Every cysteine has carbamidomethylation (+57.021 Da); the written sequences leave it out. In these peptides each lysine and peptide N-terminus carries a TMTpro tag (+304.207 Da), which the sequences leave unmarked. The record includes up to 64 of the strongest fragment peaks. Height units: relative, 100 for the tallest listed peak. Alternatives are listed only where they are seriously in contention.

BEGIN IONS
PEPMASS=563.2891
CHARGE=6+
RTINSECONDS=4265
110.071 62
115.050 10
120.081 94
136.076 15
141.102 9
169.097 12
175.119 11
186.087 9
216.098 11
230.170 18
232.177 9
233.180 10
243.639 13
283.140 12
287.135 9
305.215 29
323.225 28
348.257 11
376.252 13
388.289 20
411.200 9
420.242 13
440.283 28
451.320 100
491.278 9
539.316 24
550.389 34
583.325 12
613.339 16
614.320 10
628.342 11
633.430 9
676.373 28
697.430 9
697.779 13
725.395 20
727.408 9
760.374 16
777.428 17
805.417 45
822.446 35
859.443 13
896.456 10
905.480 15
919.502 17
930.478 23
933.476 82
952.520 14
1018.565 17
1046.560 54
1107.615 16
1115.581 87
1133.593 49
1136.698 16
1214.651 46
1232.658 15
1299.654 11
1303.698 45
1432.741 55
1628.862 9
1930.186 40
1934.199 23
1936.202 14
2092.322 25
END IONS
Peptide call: AYHEQLSVAEITNACFEPANQM[Oxidation]VK (99%)
Chemical formula: C135[13C]14H234N34[15N]4O46S2
Precursor mass error: -0.7 ppm
Explained intensity: 66%
Bond coverage: 14 of 23
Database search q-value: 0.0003
Order not fixed by the main ion series: I11-E17, P18-Q21
What each peak is: 451.320 (y1), 550.389 (y2), 697.430 (y3), 1107.615 (y7), 376.252 (b1), 539.316 (b2), 676.373 (b3), 805.417 (b4), 933.476 (b5), 1046.560 (b6), 1133.593 (b7), 1232.658 (b8), 1303.698 (b9), 1432.741 (b10), 633.430 (y3-CH4SO), 1115.581 (b7-H2O), 1214.651 (b8-H2O), 1628.862 (b12-H2O), 348.257 (a1), 905.480 (a5), 1018.565 (a6), 141.102 (PA-CO internal), 169.097 (PA internal), 186.087 (NA internal), 216.098 (TN internal), 283.140 (PAN internal), 287.135 (TNA internal), 411.200 (PANQ internal), 110.071 (imm. H), 120.081 (imm. F), 136.076 (imm. Y), 305.215 (whole tag)

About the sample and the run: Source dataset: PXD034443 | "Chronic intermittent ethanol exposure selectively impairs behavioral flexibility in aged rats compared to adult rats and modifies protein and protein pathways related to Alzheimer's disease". Species sampled: Rattus norvegicus. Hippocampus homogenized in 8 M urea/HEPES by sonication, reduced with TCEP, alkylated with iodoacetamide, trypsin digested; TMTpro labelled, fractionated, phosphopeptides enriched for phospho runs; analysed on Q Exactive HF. Conditions of this sample: material: hippocampus; time: aged (70 weeks old at start); tmt mix: ethanol gavage and water gavage rats; fraction: 7. The digestion used trypsin. Instrument | Q Exactive HF.